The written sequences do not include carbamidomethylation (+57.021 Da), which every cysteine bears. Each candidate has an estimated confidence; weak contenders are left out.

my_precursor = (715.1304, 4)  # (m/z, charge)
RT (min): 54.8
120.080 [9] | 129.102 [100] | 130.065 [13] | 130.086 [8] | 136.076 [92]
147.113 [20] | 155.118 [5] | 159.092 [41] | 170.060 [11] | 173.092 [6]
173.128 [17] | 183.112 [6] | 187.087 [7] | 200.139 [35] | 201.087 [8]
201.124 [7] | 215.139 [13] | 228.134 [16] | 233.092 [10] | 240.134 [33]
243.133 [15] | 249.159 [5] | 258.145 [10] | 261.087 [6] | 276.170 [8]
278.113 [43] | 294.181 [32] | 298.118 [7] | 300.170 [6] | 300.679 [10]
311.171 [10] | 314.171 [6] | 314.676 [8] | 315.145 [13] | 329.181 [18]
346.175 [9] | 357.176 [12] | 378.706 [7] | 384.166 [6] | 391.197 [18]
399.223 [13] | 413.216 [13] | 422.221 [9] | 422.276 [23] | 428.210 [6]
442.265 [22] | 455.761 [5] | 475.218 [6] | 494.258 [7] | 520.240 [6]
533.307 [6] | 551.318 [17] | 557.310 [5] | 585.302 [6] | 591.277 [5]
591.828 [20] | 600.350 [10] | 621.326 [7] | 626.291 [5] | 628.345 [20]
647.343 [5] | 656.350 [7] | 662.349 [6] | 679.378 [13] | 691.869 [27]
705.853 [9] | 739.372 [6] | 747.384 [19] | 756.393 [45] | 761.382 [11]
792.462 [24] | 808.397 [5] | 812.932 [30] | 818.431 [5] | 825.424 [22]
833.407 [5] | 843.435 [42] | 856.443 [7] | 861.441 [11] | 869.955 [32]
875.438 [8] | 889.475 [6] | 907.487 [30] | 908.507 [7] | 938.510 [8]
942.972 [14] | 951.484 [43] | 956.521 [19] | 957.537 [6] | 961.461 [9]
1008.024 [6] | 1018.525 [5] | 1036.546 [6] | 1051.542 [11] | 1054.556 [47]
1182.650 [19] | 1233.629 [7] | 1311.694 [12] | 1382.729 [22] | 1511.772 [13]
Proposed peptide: AKELWQSIYNLEAEKFDLQEKFK
Match confidence: secure, 99%
Alternative assignments: none
PTMs: none
Calculated monoisotopic mass: 2856.4698 Da
Explained intensity: 83%
Protein match: Troponin T, cardiac muscle (TNNT2, P45379)
Location: 243-265
Order not fixed by the main ion series: A1-K2
Fragment ions: 120.08 = imm. F, 129.10 = y(1)-H2O, 130.09 = y(1)-NH3, 136.08 = imm. Y, 147.11 = y(1), 159.09 = imm. W, 173.09 = EA-CO internal, 173.13 = SI-CO internal, 183.11 = b(2)-NH3, 200.14 = b(2), 201.09 = EA internal, 201.12 = SI internal, 215.14 = EL-CO internal, 228.13 = NL internal, 240.13 = KE-H2O internal, 243.13 = EL internal, 258.15 = KE internal, 276.17 = y(2)-H2O, 278.11 = YN internal, 294.18 = y(2), 300.17 = LW internal, 311.17 = b(3)-H2O, 314.17 = LEA internal, 314.68 = b(5)++, 315.15 = WQ internal, 329.18 = b(3), 357.18 = NLE internal, 378.71 = b(6)++, 391.20 = IYN internal, 413.22 = b(7)-H2O++, 422.22 = b(7)++, 422.28 = y(3), 428.21 = NLEA internal, 442.27 = b(4), 520.24 = YNLE internal, 533.31 = y(4)-H2O, 551.32 = y(4), 557.31 = KELW internal, 591.83 = y(9)++, 600.35 = a(5), 628.35 = b(5), 647.34 = y(10)-H2O++, 656.35 = y(10)++, 662.35 = y(5)-NH3, 679.38 = y(5), 691.87 = y(11)++, 739.37 = b(6)-NH3, 747.38 = y(12)-H2O++, 792.46 = y(6), 812.93 = y(13)++, 825.42 = b(7)-H2O, 843.44 = b(7), 861.44 = y(14)-NH3++, 869.96 = y(14)++, 889.48 = y(7)-H2O, 907.49 = y(7), 938.51 = b(8)-H2O, 942.97 = y(15)-NH3++, 951.48 = y(15)++, 956.52 = b(8), 1008.02 = y(16)++, 1036.55 = y(8)-H2O, 1051.54 = y(17)++, 1054.56 = y(8), 1182.65 = y(9), 1233.63 = b(10), 1311.69 = y(10), 1382.73 = y(11), 1511.77 = y(12)

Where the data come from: Sample origin: Homo sapiens. Proteins were digested with trypsin. MS/MS fragmentation: HCD.